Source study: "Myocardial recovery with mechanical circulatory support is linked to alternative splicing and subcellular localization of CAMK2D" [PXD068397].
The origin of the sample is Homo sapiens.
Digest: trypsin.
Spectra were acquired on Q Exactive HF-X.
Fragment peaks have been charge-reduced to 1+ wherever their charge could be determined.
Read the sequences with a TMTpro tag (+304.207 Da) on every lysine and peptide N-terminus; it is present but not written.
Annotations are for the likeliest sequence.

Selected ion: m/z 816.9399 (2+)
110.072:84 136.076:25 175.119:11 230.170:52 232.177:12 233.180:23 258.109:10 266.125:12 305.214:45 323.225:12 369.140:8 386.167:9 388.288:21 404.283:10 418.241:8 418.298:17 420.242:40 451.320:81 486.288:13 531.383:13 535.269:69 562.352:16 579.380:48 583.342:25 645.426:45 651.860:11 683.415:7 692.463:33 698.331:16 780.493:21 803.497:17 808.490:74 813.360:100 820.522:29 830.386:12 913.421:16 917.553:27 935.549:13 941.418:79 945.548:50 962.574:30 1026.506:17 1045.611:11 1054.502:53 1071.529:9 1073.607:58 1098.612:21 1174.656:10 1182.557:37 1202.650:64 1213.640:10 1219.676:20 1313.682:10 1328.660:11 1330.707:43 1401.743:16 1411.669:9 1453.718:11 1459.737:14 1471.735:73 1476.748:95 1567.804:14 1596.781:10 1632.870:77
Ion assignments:
451.32 → y1
579.38 → y2
692.46 → y3
820.52 → y4
935.55 → y5
1098.61 → y6
1213.64 → y7
420.24 → b1
535.27 → b2
698.33 → b3
813.36 → b4
941.42 → b5
1054.50 → b6
1182.56 → b7
562.35 → y2-NH3
803.50 → y4-NH3
913.42 → a5
1026.51 → a6
1632.87 → parent
136.08 → imm Y
305.21 → cleaved tag
Sequence: N[+0.9840]DYDQLQK
Probability: 99%
Mods: deamidation on N1
Precursor error: +0.0 ppm
Matched intensity: 44%
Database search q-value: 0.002
Stretches of unproven order: none